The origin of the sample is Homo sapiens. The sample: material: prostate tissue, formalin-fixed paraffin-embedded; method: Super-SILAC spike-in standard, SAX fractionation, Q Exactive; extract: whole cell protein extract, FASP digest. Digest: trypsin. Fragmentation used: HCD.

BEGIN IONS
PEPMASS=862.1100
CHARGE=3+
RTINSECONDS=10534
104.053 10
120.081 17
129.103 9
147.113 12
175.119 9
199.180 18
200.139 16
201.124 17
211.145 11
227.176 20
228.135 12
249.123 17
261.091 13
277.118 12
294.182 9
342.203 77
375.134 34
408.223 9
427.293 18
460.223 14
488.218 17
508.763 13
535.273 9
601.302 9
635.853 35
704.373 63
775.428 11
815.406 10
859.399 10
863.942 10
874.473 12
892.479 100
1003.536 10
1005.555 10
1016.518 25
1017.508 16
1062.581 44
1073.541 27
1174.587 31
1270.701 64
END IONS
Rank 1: MENILSGNPLLN[+0.9840]LTGPSQPQANFK
How sure: 65%
Next best: MENILSGNPLLNLTGPSQPQANFK via the M+1 peak (30%)
A deamidated peptide is hard to tell from a heavier isotope of the unmodified one.
Protein: Spliceosome-associated protein CWC15 homolog (CWC15, Q9P013)
Protein positions: 160-183
Organism: Homo sapiens
Neutral mass: 2583.308 Da
Annotated peaks for the first candidate:
imm(M) 104.05
imm(F) 120.08
y1-H2O 129.10
y1 147.11
b2 261.09
y2 294.18
int LLN[+0.9840] 342.20
b3 375.13
y3 408.22
a4 460.22
b4 488.22
y9++ 508.76
b5 601.30
y6 704.37
y7-NH3 815.41
b8 859.40
y9 1016.52
y10 1073.54
y11 1174.59